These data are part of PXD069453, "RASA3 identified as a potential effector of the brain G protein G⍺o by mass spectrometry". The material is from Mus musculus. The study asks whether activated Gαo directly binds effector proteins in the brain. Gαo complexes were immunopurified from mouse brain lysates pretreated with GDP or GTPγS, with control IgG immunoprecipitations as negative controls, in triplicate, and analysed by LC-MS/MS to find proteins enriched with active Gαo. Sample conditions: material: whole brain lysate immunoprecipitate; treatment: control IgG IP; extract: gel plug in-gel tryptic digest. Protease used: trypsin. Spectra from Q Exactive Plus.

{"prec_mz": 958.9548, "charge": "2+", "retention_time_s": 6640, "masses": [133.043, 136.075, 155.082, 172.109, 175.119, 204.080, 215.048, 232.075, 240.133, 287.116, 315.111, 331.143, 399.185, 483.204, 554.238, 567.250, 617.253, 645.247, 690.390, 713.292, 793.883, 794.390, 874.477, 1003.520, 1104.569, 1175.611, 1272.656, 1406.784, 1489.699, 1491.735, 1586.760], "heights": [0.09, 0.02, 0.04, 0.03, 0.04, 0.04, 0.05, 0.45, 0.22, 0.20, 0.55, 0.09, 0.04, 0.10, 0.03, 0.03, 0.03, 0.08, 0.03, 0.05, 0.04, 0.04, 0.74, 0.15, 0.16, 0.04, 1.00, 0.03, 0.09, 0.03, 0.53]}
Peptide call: AC(cam)VPGC(cam)PATEPSPASFLR, 99%
Modified residues: carbamidomethylation on C2 and carbamidomethylation on C6
Molecular formula: C82H129N23O26S2
Monoisotopic mass: 1915.8921 Da
Share of listed intensity explained: 86%
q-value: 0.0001
Protein: Myotubularin-related protein 5 (Sbf1, Q6ZPE2)
Location: 1369-1386
Species: Mus musculus
Assigned peaks: {"133.043": "Imm-C(cam)", "155.082": "PG internal", "175.119": "y1", "204.080": "a2", "232.075": "b2", "315.111": "PGC(cam) internal", "331.143": "b3", "399.185": "PATE internal", "483.204": "PGC(cam)PA internal", "617.253": "a6", "645.247": "b6", "690.390": "y6", "793.883": "y15++", "794.390": "y15++ isotope", "874.477": "y8", "1003.520": "y9", "1104.569": "y10", "1175.611": "y11", "1272.656": "y12", "1489.699": "y14", "1586.760": "y15"}